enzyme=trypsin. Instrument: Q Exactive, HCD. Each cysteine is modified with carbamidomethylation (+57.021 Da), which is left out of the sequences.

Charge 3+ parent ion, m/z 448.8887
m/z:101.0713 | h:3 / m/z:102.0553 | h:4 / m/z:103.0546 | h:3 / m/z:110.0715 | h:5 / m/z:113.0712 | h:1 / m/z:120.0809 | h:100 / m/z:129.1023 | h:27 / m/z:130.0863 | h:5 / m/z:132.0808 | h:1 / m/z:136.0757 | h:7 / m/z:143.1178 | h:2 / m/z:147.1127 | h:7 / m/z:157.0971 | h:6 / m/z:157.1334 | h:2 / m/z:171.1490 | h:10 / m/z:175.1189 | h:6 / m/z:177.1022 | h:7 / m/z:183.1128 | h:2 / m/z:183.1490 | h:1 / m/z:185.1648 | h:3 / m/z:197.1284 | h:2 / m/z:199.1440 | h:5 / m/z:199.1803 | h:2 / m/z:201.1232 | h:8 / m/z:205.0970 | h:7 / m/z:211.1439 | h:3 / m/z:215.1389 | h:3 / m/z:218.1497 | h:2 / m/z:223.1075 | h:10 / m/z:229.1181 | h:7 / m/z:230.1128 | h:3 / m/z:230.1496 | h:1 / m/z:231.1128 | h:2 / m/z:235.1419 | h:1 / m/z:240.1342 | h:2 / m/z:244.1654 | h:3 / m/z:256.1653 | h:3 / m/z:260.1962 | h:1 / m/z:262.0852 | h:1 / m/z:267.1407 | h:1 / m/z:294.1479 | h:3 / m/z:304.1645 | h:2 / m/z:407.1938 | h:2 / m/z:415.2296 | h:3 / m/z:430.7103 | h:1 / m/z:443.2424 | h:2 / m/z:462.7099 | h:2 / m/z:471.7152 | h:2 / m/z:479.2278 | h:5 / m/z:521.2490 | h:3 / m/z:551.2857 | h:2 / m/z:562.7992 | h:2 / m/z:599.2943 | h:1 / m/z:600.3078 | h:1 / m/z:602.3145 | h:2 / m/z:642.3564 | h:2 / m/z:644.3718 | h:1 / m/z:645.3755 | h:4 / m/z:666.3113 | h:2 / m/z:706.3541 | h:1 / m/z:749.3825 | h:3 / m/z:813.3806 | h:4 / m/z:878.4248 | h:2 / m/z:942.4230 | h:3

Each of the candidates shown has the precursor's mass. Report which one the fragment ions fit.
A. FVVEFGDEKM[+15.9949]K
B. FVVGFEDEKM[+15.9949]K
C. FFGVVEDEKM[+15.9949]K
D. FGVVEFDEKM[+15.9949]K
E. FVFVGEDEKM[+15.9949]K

D

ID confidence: 99%
Identified fragments: 120.0809 = immonium F, 129.1023 = y1-H2O, 171.1490 = int(VV-CO), 201.1232 = int(VE-CO), 205.0970 = b2, 177.1022 = a2, 147.1127 = y1, 229.1181 = int(VE), 157.0971 = int(GV), 130.0863 = y1-NH3, 199.1440 = int(VV), 813.3806 = y6, 102.0553 = immonium E, 521.2490 = y8²⁺, 256.1653 = int(GVV), 749.3825 = y6-CH4SO, 942.4230 = y7, 294.1479 = y2, 878.4248 = y7-CH4SO, 666.3113 = y5, 304.1645 = b3, 551.2857 = y4, 407.1938 = y6²⁺, 462.7099 = y7-H2O²⁺, 471.7152 = y7²⁺, 602.3145 = y5-CH4SO, 267.1407 = y4-H2O²⁺, 599.2943 = y10²⁺, 230.1496 = y2-CH4SO